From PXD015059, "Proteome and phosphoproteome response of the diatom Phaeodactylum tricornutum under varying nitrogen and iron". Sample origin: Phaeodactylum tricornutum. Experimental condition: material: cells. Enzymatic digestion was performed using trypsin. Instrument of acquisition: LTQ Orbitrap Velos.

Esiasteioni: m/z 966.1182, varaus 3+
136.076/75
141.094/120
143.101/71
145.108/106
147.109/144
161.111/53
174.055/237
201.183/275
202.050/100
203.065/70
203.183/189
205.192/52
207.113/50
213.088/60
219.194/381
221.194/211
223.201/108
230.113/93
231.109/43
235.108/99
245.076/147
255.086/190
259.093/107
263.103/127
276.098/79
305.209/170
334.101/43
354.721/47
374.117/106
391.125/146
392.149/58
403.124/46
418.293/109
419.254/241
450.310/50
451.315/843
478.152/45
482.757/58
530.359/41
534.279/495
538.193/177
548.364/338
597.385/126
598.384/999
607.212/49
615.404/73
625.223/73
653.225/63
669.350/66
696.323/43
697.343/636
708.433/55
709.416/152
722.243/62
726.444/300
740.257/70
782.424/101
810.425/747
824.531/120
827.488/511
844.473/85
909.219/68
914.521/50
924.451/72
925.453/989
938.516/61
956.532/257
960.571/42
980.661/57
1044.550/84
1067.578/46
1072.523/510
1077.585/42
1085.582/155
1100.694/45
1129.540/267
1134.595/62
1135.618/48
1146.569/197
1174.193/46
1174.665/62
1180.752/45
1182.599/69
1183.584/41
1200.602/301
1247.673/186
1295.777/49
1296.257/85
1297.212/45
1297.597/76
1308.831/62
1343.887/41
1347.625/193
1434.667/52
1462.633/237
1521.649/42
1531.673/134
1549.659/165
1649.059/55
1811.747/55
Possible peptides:
#1 [iTRAQ8plex]-NDYIDFGW[Dioxidation]DSFDEETQFK[iTRAQ8plex]: 0.90
Mods: an iTRAQ 8-plex tag on the N-terminus, dioxidation on W8 and an iTRAQ 8-plex tag on K18
Calculated monoisotopic mass: 2895.3337 Da
Precursor error: -0.3 ppm
Intensity explained: 64%
Order not fixed by the main ion series: none
Annotated peaks: 136.076: imm(Y) | 203.065: int. DS | 207.113: int. SF-CO | 230.113: int. TQ | 235.108: int. SF | 245.076: int. DE | 259.093: int. EE | 263.103: int. DF | 276.098: int. GW[Dioxidation] | 305.209: tag ion | 334.101: int. W[Dioxidation]D | 374.117: int. DEE | 391.125: int. GW[Dioxidation]D | 419.254: b1 | 451.315: y1 | 478.152: int. GW[Dioxidation]DS | 534.279: b2 | 538.193: int. DFGW[Dioxidation] | 598.384: y2 | 669.350: a3 | 697.343: b3 | 708.433: y3-H2O | 709.416: y3-NH3 | 726.444: y3 | 810.425: b4 | 827.488: y4 | 925.453: b5 | 938.516: y5-H2O | 956.532: y5 | 1072.523: b6 | 1085.582: y6 | 1129.540: b7 | 1182.599: y7-H2O | 1183.584: y7-NH3 | 1200.602: y7 | 1347.625: b8 | 1462.633: b9 | 1531.673: b10-H2O | 1549.659: b10 | 1811.747: b12